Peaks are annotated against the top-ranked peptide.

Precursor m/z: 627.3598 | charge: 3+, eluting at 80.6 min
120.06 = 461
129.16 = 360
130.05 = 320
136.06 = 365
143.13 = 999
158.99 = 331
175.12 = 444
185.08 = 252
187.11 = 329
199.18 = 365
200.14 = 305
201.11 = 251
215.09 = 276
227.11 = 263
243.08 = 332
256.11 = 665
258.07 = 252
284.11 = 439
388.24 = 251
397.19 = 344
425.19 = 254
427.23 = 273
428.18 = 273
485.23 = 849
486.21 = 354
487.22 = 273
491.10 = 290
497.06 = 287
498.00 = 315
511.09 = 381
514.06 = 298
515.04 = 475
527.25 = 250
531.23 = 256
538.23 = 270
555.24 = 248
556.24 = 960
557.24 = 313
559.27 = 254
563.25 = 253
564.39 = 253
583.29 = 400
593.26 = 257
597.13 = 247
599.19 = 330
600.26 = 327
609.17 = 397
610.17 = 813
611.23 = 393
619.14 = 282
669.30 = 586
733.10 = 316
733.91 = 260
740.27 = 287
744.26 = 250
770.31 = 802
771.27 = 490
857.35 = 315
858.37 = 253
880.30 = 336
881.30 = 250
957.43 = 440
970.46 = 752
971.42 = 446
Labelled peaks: 175.12 y1, 388.24 y3, 485.23 y4, 556.24 y5, 669.30 y6, 770.31 y7, 514.06 y10^2+, 284.11 b2, 740.27 b6, 538.23 y5-H2O, 143.13 a1, 256.11 a2 or y2-H2O, 486.21 y4 iso1, 557.24 y5 iso1, 771.27 y7 iso1
Best hit: [+57.0215]-ILNNDLLSAVTLAPNVR
Chance of being right: 35%
Lower-ranked matches: ILNND[+57.0215]LLSAVTLAPNVR 25%
Localization is not certain.

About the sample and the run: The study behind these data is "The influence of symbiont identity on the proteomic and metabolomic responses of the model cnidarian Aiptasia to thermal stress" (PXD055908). Sample species: Exaiptasia diaphana. Experimental condition: material: host tissue fraction (symbionts removed). Cleavage enzyme: trypsin. Instrument: Orbitrap Fusion Lumos, HCD. The fragment scans are low resolution (about ±0.5 m/z).